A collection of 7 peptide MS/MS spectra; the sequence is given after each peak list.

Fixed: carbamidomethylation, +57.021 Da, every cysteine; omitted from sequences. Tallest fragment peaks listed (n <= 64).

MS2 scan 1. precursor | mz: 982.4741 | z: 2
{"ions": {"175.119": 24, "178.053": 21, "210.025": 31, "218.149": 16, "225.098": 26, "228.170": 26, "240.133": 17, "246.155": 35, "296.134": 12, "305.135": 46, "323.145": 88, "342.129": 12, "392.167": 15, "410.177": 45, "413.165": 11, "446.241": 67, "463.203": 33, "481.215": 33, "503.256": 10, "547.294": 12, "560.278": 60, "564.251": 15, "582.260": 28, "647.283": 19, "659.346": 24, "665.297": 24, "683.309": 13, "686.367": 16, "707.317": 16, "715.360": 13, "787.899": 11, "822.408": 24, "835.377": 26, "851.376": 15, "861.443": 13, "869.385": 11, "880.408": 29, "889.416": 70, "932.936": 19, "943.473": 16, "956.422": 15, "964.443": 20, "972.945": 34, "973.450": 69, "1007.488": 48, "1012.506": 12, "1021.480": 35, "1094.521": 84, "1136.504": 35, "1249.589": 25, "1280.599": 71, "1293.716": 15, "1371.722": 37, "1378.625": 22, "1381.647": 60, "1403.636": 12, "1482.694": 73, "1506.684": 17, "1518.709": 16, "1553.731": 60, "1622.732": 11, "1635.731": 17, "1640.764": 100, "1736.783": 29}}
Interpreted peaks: 218.149 y2; 228.170 b2; 446.241 y4; 547.294 y5; 707.317 y6; 715.360 b6; 835.377 y7; 932.936 y16^2; 943.473 b8; 1021.480 y9; 1136.504 y10; 1249.589 y11; 1378.625 y12; 1506.684 y13; 1518.709 b13; 1635.731 y14; 1736.783 y15
Best hit: VKTEQELDSVQCTPMAK
Confidence: very high, 99%
Molecular formula: C81H138N22O30S2
Monoisotopic mass: 1962.9391 Da
Intensity explained: 21%
Residues whose order the peaks leave open: S9-V10, P14-M15, A16-K17

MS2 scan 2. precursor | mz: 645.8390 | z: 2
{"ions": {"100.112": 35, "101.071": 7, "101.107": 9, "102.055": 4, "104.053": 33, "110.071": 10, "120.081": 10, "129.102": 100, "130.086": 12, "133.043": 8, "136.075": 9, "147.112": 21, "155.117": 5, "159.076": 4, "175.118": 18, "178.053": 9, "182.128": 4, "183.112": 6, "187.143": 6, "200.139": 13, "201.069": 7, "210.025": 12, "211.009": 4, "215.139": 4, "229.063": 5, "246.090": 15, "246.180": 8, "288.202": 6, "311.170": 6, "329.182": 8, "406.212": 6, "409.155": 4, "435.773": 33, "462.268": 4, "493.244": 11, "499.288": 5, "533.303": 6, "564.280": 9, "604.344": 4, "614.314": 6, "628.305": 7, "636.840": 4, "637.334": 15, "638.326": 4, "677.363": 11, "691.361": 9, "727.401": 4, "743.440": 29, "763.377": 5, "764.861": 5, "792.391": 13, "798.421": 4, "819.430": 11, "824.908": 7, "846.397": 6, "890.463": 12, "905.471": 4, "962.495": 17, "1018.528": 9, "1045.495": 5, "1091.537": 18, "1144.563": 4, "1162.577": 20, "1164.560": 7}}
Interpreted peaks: 101.107 a1; 102.055 immonium E; 129.102 y1-H2O; 130.086 y1-NH3; 133.043 immonium C(cam); 147.112 y1; 182.128 b2-H2O; 183.112 b2-NH3; 200.139 b2; 246.180 y2; 311.170 b3-H2O; 329.182 b3; 406.212 y3; 493.244 y4; 499.288 b5; 564.280 y5; 614.314 b6; 636.840 p-H2O^2; 677.363 y6; 727.401 b7; 792.391 y7; 905.471 y8; 962.495 y9; 1045.495 b10; 1091.537 y10; 1144.563 b11; 1162.577 y11
Best hit: KAEGLDLASCVK
Confidence: very high, 99%
Molecular formula: C54H95N15O19S
Monoisotopic mass: 1289.6649 Da
Intensity explained: 47%
Residues whose order the peaks leave open: none

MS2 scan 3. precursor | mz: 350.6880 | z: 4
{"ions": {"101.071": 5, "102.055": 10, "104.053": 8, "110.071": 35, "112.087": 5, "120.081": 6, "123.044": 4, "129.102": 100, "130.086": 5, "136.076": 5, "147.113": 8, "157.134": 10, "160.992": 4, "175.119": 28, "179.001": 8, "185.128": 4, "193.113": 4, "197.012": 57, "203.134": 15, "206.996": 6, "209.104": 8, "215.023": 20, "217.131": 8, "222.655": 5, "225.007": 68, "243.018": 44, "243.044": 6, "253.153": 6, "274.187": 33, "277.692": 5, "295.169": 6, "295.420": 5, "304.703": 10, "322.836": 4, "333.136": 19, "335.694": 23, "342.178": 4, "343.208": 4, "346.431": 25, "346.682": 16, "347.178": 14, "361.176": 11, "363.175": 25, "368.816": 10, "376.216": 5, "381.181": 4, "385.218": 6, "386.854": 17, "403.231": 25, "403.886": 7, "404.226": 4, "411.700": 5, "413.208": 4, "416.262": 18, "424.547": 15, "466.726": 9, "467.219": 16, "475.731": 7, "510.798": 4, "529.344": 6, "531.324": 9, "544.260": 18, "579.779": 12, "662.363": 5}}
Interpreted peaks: 101.071 immonium Q; 102.055 immonium E; 104.053 immonium M; 110.071 immonium H; 112.087 immonium R-NH3; 175.119 y1; 193.113 y3-H2O^2; 217.131 b4-NH3^2; 274.187 y2; 346.431 p-NH3^4; 346.682 p-NH3^4 13C; 361.176 b6-NH3^2; 363.175 y8^3; 385.218 y3-H2O; 386.854 y9^3; 403.231 y3; 411.700 y6^2; 424.547 y10^3; 466.726 y7-H2O^2; 467.219 y7-NH3^2; 475.731 y7^2; 531.324 y4; 544.260 y8^2; 579.779 y9^2; 662.363 y5
Best hit: KLAHQCMKEVR
Confidence: very high, 99%
Molecular formula: C58H102N20O16S2
Monoisotopic mass: 1398.7224 Da
Intensity explained: 40%
Residues whose order the peaks leave open: none

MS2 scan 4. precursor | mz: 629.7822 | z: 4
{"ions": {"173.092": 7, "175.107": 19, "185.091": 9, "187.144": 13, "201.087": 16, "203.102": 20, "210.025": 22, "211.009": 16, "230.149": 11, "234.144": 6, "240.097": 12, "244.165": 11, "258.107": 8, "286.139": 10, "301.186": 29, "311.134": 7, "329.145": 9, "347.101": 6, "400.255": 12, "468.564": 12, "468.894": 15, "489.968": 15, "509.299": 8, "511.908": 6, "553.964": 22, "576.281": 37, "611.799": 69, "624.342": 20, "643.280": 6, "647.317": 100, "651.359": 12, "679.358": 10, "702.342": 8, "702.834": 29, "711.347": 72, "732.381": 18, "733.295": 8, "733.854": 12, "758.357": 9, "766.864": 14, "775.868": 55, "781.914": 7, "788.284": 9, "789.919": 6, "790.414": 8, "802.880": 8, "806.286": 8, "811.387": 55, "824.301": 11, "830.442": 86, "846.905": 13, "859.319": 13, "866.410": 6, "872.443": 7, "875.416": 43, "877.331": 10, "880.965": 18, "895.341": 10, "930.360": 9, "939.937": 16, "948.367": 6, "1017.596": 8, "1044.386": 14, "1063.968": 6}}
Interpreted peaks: 173.092 internal AE-CO; 175.107 a2; 185.091 b2-H2O; 201.087 internal AE; 203.102 b2; 240.097 internal EQ-H2O; 244.165 y2; 258.107 internal EQ; 286.139 b3-H2O; 301.186 y3; 311.134 internal AEQ-H2O; 329.145 internal AEQ; 347.101 internal CEG; 400.255 y4; 576.281 y12^2; 611.799 y13^2; 647.317 y14^2; 651.359 y7; 702.342 y15-H2O^2; 702.834 y15-NH3^2; 711.347 y15^2; 766.864 y16-H2O^2; 775.868 y16^2; 802.880 y17-NH3^2; 811.387 y17^2; 824.301 b8; 846.905 y18^2; 866.410 y19-H2O^2; 875.416 y19^2; 877.331 b9-H2O; 895.341 b9; 939.937 y20^2; 948.367 b10-H2O
Best hit: TTTSSCEGAAEQAAGDRGDGGHVGPK
Confidence: very high, 99%
Molecular formula: C98H158N34O42S
Monoisotopic mass: 2515.0994 Da
Intensity explained: 64%
Residues whose order the peaks leave open: T3-C6, G15-D19, G20-H22, P25-K26

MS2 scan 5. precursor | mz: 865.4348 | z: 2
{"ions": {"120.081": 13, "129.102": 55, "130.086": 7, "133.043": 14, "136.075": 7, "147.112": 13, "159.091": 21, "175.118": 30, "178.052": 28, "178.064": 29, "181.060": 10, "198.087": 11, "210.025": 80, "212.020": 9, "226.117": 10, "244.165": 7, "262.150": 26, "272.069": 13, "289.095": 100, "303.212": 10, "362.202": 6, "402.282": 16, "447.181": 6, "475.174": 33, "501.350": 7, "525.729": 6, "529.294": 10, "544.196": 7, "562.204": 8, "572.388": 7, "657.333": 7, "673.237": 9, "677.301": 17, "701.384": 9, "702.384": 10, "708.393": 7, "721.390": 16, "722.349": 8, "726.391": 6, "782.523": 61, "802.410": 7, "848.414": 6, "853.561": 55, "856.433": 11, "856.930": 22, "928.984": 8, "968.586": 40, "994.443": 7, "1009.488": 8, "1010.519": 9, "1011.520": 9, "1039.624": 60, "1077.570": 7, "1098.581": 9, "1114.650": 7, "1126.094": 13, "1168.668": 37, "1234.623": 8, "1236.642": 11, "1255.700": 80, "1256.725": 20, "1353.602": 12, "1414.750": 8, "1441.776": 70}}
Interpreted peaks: 133.043 a1; 159.091 immonium W; 175.118 y1; 272.069 b2-NH3; 289.095 b2; 303.212 y2; 402.282 y3; 447.181 a3; 475.174 b3; 501.350 y4; 544.196 b4-H2O; 562.204 b4; 572.388 y5; 673.237 b5-H2O; 721.390 y13^2; 782.523 y7; 853.561 y8; 856.433 p-H2O^2; 856.930 p-NH3^2; 968.586 y9; 1039.624 y10; 1168.668 y11; 1255.700 y12; 1256.725 y12 13C; 1441.776 y13
Best hit: CQWSEADAPLAVVKR
Confidence: very high, 99%
Molecular formula: C75H120N22O23S
Monoisotopic mass: 1728.8617 Da
Intensity explained: 59%
Residues whose order the peaks leave open: C1-Q2, P9-L10

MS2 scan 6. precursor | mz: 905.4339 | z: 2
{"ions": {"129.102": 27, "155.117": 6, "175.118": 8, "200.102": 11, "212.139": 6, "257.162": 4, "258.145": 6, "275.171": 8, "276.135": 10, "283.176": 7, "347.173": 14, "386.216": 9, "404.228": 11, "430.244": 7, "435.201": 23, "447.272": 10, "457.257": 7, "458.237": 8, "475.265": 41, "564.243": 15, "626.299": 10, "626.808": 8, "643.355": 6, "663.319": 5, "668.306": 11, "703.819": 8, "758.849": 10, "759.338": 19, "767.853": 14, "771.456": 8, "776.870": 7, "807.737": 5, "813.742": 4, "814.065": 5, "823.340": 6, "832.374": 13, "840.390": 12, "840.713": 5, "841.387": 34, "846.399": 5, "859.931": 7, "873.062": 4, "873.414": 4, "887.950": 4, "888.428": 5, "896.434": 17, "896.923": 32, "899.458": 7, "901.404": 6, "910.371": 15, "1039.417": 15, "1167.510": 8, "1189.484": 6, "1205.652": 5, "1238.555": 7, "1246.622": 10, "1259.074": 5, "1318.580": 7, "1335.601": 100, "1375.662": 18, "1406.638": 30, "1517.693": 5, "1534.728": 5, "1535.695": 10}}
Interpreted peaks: 129.102 y1-H2O; 200.102 internal QA; 257.162 y2-H2O; 258.145 y2-NH3; 275.171 y2; 276.135 internal FQ; 347.173 internal FQA; 404.228 b3; 435.201 y3; 447.272 a4; 457.257 b4-H2O; 458.237 b4-NH3; 475.265 b4; 564.243 y4; 643.355 b6; 663.319 y5; 668.306 y11^2; 703.819 y12^2; 758.849 y13-H2O^2; 759.338 b13-H2O^2; 767.853 y13^2; 771.456 b7; 823.340 y6; 832.374 b14^2; 841.387 y14^2; 896.434 p-H2O^2; 896.923 p-NH3^2; 910.371 y7; 1039.417 y8; 1167.510 y9; 1238.555 y10; 1246.622 b11; 1318.580 y11-NH3; 1335.601 y11; 1375.662 b12; 1406.638 y12; 1517.693 b13-H2O; 1535.695 b13
Best hit: KFQAPAKESCVECQK
Confidence: very high, 99%
Molecular formula: C76H124N22O25S2
Monoisotopic mass: 1808.8549 Da
Intensity explained: 79%
Residues whose order the peaks leave open: none

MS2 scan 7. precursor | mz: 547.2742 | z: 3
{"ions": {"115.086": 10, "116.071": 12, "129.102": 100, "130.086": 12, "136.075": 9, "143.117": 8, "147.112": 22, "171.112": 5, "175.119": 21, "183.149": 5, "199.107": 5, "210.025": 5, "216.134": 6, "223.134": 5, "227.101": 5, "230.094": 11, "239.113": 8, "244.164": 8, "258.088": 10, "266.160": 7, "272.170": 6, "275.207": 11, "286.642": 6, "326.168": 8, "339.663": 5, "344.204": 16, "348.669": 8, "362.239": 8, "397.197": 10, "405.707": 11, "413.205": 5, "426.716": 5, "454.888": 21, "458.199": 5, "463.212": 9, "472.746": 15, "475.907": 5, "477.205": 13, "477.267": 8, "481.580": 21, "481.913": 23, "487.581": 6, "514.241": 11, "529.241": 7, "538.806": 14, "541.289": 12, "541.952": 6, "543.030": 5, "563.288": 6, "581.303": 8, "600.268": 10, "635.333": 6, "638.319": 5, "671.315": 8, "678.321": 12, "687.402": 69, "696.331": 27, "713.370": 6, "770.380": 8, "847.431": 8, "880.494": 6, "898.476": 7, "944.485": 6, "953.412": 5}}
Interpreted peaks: 129.102 y1-H2O; 130.086 y1-NH3; 147.112 y1; 266.160 b2; 275.207 y2; 326.168 internal PID; 339.663 b6-H2O^2; 344.204 y6^2; 348.669 b6^2; 362.239 y3; 397.197 b7^2; 413.205 internal PIDS; 472.746 y8^2; 477.205 b8^2; 477.267 y4; 541.289 internal PIDSK; 563.288 b5-H2O; 581.303 b5; 678.321 b6-H2O; 687.402 y6; 696.331 b6; 847.431 y7; 944.485 y8; 953.412 b8
Best hit: HKLSDDPCPIDSKK
Confidence: very high, 99%
Molecular formula: C69H114N20O24S
Monoisotopic mass: 1638.8036 Da
Intensity explained: 53%
Residues whose order the peaks leave open: H1-K2, L3-D5, P9-I10

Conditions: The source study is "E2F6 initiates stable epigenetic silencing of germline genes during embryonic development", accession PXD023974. Source species: Mus musculus. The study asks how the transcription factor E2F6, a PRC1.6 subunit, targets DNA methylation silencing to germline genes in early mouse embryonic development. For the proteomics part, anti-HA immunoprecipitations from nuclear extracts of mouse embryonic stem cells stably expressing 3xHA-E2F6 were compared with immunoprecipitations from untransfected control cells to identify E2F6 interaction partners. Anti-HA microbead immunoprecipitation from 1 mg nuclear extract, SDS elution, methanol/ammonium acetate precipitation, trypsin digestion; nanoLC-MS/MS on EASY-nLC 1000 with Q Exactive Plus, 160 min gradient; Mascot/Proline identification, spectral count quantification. Recorded for this sample: strain: E14TG2a embryonic stem cells; material: nuclear extract; genotype: 3xHA-E2F6 expressing; treatment: anti-HA immunoprecipitation. The instrument used was Q Exactive Plus.